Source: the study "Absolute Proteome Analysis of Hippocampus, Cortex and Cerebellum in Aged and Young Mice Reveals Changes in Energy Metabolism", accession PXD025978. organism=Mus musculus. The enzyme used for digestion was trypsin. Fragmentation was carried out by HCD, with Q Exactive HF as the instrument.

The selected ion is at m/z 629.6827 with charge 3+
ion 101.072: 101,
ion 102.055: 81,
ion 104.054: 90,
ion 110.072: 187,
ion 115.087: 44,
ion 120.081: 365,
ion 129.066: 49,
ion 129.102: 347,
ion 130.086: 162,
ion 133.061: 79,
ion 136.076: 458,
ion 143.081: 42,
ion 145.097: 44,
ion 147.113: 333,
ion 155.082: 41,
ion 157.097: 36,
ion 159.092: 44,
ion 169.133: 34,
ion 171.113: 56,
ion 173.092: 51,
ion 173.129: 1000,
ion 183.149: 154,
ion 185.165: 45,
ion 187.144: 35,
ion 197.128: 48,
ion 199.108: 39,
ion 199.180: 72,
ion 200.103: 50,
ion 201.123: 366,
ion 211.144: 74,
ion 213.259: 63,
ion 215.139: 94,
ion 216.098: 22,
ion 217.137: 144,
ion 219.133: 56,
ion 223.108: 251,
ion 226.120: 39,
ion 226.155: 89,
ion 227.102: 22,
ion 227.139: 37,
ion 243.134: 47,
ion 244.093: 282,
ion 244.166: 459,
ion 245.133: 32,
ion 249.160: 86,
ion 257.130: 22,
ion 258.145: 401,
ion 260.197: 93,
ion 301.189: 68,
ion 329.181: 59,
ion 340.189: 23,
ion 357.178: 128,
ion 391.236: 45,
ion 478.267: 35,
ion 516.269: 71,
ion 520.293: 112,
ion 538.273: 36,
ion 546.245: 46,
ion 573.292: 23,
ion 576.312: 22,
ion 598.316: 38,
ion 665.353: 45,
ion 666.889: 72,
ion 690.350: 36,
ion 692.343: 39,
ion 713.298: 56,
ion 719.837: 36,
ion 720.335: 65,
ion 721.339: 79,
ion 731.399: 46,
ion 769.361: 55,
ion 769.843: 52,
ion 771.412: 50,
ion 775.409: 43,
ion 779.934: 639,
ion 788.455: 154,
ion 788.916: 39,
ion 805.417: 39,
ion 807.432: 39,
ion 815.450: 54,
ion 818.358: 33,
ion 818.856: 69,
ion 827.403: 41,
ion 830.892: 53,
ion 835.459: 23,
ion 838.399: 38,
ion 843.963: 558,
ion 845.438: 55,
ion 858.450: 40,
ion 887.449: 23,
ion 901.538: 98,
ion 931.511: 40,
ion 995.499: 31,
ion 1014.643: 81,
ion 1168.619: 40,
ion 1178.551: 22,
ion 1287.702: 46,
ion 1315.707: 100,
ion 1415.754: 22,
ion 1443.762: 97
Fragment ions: 147.113 y1+ +K, 244.166 y2+ +P, 391.236 y3+ +F, 478.267 y4+ +S, 666.889 y12++, 779.934 y14++ +PE, 815.450 y15++ +A, 843.963 y16++ +G, 201.123 b2+ +SL, 258.145 b3+ +G, 329.181 b4+ +A, 129.102 y1-H2O+, 130.086 y1-NH3+, 226.155 y2-H2O+, 227.139 y2-NH3+, 173.129 a2+, 301.189 a4+, 129.066 internal-GA, 171.113 internal-LG, 187.144 internal-TL-CO, 197.128 internal-TL-H2O, 199.108 internal-PE-CO, 215.139 internal-TL, 226.120 internal-GAP, 227.102 internal-PE, 101.072 Imm-Q, 102.055 Imm-E, 120.081 Imm-F
ID: SLGAPETLQRVSGISFPK
Chance of being right: 0.99
Lower-ranked matches: none
Modified residues: none; Monoisotopic mass: 1886.0262 Da; Precursor error: +0.1 ppm; Matched intensity: 53%; Bonds covered: 8 of 17; Source protein: Threonine--tRNA ligase, mitochondrial (Tars2, Q3UQ84); Precursor neutral mass: 1886.026 Da